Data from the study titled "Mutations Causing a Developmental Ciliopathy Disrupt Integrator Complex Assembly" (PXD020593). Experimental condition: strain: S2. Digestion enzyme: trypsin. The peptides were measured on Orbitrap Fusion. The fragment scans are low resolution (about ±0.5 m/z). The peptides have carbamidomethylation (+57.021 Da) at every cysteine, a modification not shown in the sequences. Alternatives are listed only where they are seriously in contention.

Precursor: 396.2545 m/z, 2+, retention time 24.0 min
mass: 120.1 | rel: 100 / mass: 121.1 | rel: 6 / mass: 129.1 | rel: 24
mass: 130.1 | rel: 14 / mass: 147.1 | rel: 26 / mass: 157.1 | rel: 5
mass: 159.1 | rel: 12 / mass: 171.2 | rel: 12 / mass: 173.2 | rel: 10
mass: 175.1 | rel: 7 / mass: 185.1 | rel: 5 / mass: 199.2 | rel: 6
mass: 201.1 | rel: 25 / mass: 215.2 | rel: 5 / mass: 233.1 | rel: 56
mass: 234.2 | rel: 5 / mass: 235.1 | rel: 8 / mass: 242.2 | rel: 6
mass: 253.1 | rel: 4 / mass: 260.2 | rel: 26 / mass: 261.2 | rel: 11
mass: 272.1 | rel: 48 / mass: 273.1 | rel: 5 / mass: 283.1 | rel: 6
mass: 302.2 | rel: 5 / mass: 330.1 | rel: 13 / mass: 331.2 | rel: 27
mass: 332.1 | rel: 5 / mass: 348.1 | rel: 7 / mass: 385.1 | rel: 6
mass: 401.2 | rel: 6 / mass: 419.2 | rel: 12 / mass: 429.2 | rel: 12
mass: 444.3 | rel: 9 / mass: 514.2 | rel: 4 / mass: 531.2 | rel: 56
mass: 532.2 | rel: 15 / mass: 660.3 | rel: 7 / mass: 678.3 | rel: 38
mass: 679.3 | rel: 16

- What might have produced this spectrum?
  LFSLALK
Confidence: 99%

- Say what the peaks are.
  120.1 immonium F, 531.2 y5, 233.1 a2, 678.3 y6, 331.2 y3, 147.1 y1, 260.2 y2, 679.3 y6 13C, 330.1 b3-18, 444.3 y4, 348.1 b3, 660.3 y6-18, 242.2 y2-18

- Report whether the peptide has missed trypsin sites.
  No site was missed.

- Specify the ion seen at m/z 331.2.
  Ion: y3. m/z: 331.2. Corresponds to the last 3 residues (ALK), charge 1+.